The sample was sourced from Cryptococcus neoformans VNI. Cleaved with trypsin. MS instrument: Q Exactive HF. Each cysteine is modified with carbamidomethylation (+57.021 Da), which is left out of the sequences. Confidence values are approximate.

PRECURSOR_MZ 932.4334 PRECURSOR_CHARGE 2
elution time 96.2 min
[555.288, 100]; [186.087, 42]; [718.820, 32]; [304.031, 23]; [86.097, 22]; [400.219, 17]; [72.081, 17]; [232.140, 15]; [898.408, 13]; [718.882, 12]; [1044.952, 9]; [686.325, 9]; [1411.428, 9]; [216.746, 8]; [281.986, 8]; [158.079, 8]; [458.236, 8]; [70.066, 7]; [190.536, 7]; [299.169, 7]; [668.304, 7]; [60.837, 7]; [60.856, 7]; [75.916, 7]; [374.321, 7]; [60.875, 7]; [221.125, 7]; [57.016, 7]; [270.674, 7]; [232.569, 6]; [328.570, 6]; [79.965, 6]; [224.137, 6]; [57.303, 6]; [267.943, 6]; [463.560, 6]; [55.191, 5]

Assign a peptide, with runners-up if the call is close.
GQITFSFANPDMPPEGR (prob. 90%)

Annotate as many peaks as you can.
70.066 [imm P] | 86.097 [imm L/I] | 186.087 [b2] | 232.140 [y2] | 299.169 [b3] | 400.219 [b4] | 458.236 [y4] | 555.288 [y5] | 686.325 [y6] | 898.408 [y8]

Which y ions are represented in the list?
y2, y4, y5, y6 and y8.

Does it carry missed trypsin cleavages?
No.

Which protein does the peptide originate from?
NAD-binding Rossmann fold oxidoreductase (CNAG_02117, J9VMJ0), residues 278 to 294.